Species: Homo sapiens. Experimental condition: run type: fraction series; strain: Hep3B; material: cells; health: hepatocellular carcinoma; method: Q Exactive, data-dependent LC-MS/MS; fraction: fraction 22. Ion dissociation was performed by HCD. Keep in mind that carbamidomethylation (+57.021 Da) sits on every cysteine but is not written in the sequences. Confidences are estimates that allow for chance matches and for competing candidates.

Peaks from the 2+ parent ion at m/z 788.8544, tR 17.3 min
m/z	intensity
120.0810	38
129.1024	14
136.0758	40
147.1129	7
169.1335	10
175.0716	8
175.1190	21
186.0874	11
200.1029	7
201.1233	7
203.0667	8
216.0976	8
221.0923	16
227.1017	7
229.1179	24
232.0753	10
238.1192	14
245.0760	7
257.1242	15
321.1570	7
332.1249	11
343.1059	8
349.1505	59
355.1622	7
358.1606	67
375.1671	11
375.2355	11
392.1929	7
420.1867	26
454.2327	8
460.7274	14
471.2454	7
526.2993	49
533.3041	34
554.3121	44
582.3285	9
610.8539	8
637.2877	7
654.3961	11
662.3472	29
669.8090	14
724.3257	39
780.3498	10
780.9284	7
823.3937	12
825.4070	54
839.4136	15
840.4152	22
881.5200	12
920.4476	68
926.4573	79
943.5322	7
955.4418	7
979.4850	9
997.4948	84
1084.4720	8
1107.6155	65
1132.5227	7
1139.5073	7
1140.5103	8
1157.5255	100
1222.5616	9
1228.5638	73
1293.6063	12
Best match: YGQACATYESASLR (confidence 99%)
Modifications: only the fixed ones
Monoisotopic mass: 1575.6988 Da
Precursor error: -2.9 ppm
Species: Homo sapiens
Marked peaks:
120.0810	38	?
129.1024	14	?
136.0758	40	Imm-Y
147.1129	7	?
169.1335	10	?
175.0716	8	?
175.1190	21	y_1
186.0874	11	internal-GQ
200.1029	7	internal-QA
201.1233	7	internal-SL
203.0667	8	?
216.0976	8	?
221.0923	16	b_2
227.1017	7	?
229.1179	24	?
232.0753	10	internal-AC
238.1192	14	?
245.0760	7	?
257.1242	15	internal-GQA
321.1570	7	a_3
332.1249	11	b_3-NH3
343.1059	8	?
349.1505	59	b_3
355.1622	7	?
358.1606	67	?
375.1671	11	?
375.2355	11	y_3
392.1929	7	a_4
420.1867	26	b_4
454.2327	8	?
460.7274	14	?
471.2454	7	?
526.2993	49	?
533.3041	34	y_5
554.3121	44	?
582.3285	9	?
610.8539	8	?
637.2877	7	?
654.3961	11	?
662.3472	29	y_6
669.8090	14	y_12-H2O 2+
724.3257	39	?
780.3498	10	parent-NH3 2+
780.9284	7	?
823.3937	12	?
825.4070	54	y_7
839.4136	15	?
840.4152	22	?
881.5200	12	?
920.4476	68	?
926.4573	79	y_8
943.5322	7	?
955.4418	7	?
979.4850	9	y_9-H2O
997.4948	84	y_9
1084.4720	8	?
1107.6155	65	?
1132.5227	7	?
1139.5073	7	y_10-H2O
1140.5103	8	y_10-H2O isotope
1157.5255	100	y_10
1222.5616	9	?
1228.5638	73	y_11
1293.6063	12	?